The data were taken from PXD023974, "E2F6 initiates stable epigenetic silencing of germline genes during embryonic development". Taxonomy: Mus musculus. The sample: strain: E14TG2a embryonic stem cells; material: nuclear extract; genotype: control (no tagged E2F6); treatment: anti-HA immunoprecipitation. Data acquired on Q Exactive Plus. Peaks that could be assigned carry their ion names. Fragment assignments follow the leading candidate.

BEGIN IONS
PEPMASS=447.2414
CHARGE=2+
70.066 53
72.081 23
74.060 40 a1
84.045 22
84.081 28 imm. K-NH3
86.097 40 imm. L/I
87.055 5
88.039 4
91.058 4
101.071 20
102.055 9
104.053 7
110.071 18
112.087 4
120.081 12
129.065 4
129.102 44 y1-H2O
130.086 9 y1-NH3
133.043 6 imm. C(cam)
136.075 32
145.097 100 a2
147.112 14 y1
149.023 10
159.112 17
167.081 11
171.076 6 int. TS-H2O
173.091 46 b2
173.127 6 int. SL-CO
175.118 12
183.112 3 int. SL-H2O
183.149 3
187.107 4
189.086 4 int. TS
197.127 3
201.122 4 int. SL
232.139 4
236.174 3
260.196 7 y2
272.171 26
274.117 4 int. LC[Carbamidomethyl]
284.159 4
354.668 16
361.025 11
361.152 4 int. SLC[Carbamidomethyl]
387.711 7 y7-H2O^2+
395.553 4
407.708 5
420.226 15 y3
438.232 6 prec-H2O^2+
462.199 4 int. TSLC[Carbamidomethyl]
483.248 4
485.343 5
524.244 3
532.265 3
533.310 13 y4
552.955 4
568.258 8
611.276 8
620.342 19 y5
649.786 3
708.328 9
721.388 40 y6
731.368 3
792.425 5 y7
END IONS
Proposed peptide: TATSLC[Carbamidomethyl]LK
How sure: secure, 99%
Modifications: carbamidomethylation on C6 | Calculated monoisotopic mass: 892.4688 Da | Precursor mass error: -0.6 ppm | Protein: LINE-1 type transposase domain-containing protein 1 (L1td1, Q587J6) | Position in protein: 27-34 | Neutral mass: 892.468 Da | Order taken from the database: none